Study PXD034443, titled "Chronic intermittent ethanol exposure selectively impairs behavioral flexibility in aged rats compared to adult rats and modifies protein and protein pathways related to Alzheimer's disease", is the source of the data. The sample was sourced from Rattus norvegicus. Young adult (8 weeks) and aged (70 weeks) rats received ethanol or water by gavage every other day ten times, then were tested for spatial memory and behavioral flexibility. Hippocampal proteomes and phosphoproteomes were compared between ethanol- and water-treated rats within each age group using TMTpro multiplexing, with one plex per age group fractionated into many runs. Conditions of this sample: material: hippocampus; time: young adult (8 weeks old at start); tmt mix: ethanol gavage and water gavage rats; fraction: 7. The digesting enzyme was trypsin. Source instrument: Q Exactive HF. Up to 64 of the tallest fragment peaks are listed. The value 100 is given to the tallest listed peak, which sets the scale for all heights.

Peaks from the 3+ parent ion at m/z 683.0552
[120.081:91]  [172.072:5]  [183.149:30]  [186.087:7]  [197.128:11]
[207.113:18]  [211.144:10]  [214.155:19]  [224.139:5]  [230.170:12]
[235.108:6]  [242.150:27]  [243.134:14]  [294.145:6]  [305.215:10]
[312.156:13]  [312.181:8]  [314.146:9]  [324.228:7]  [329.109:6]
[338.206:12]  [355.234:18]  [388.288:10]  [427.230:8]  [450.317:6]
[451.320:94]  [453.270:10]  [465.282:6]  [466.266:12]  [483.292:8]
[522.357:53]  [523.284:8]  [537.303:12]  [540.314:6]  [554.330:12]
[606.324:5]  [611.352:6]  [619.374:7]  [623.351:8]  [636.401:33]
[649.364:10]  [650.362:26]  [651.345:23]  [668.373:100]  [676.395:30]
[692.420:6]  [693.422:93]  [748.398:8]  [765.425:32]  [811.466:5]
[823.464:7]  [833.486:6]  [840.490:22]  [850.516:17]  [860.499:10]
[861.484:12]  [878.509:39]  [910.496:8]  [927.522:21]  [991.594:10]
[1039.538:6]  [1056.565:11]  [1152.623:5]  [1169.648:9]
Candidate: QLLQANPILESFGNAK[TMTpro] 0.99
Elemental formula: C86[13C]7H152N22[15N]2O27; Calculated mass: 2046.1434 Da; Error: +0.2 ppm; Intensity explained: 89%; Bond coverage: 14 of 15; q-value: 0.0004; Observed mass: 2046.144 Da; Residues whose order the peaks leave open: Q1-L2
Identified fragments:
  120.081 imm F
  172.072 internal-GN
  183.149 internal-PI-CO
  186.087 internal-AN
  207.113 internal-SF-CO
  211.144 internal-PI
  214.155 a2
  224.139 b2-H2O
  235.108 internal-SF
  242.150 b2
  243.134 internal-LE
  305.215 tag ion
  314.146 internal-QAN
  324.228 internal-PIL
  338.206 b3-NH3
  355.234 b3
  427.230 internal-LQAN
  451.320 y1
  453.270 internal-PILE
  465.282 b4-H2O
  466.266 b4-NH3
  483.292 b4
  522.357 y2
  537.303 b5-NH3
  554.330 b5
  619.374 y3-NH3
  636.401 y3
  650.362 b6-H2O
  651.345 b6-NH3
  668.373 b6
  676.395 y4-NH3
  693.422 y4
  748.398 b7-NH3
  765.425 b7
  823.464 y5-NH3
  840.490 y5
  850.516 a8
  860.499 b8-H2O
  861.484 b8-NH3
  878.509 b8
  910.496 y6-NH3
  927.522 y6
  991.594 b9
  1039.538 y7-NH3
  1056.565 y7
  1152.623 y8-NH3
  1169.648 y8